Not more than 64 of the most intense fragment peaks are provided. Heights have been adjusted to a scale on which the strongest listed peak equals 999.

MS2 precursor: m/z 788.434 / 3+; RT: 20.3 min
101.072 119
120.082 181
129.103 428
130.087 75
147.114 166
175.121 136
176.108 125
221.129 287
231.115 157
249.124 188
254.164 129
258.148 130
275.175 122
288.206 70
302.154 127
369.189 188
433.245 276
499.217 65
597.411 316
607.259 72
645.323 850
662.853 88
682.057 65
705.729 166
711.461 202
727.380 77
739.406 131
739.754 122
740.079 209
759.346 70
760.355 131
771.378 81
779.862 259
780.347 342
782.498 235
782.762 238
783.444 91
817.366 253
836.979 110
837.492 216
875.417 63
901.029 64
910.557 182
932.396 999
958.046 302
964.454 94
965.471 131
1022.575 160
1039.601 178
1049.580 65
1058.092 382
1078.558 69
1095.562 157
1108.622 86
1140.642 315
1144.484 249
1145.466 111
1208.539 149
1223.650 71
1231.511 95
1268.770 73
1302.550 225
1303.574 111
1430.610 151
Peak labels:
* 175.121 = y1 +R
* 288.206 = y2 +L
* 597.411 = y5 +PVI
* 711.461 = y6 +N
* 782.498 = y7 +A
* 910.557 = y8 +Q
* 1039.601 = y9 +E
* 1140.642 = y10 +T
* 836.979 = y15 2+
* 901.029 = y16 2+ +K
* 958.046 = y18 2+ +GG
* 1022.575 = y19 2+ +E
* 1058.092 = y20 2+ +A
* 705.729 = y20 3+
* 1108.622 = y21 2+ +T
* 249.124 = b2 +FT
* 1095.562 = b11
* 1223.650 = b12 +K
* 662.853 = b13 2+ +T
* 727.380 = b14 2+ +E
* 1049.580 = y20-NH3 2+
* 231.115 = b2-H2O
* 302.154 = b3-H2O
* 964.454 = b10-H2O
* 221.129 = a2
* 782.762 = precursor-NH3 3+
* 101.072 = immonium Q
* 120.082 = immonium F
Peptide: FTAEGGKYAGLKTEQANPVILR (firm)
Modified residues: none
Molecular formula: C106H171N29O32
Monoisotopic mass: 2362.2645 Da
Intensity explained: 40%
Bond coverage: 15 of 21
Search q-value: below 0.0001
Stretches of unproven order: Y8-L11, P18-I20
Probably co-isolated: RPDFWDDPDSAQK, charge 2, m/z 788.86; its peaks: y1 147.114, b2 254.164, y2 275.175, b3 369.189, y4 433.245, y6 645.323, y7 760.355, b6 817.366, b7 932.396, b9 1144.484, y10 1208.539, b10 1231.511, b11 1302.550, b12 1430.610

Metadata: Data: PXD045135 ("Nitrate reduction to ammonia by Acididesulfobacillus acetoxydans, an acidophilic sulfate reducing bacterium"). The material is from Acididesulfobacillus acetoxydans. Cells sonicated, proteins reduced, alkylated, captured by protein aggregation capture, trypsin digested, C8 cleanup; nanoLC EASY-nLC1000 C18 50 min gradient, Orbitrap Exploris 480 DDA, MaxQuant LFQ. Experimental condition: strain: DSM 29876; material: cells; medium: anoxic basal medium with glycerol and yeast extract; time: mid-exponential phase; treatment: nitrate as electron acceptor (20 mM nitrate). Digest: trypsin. Instrument used: Orbitrap Exploris 480. Fragmentation used: HCD.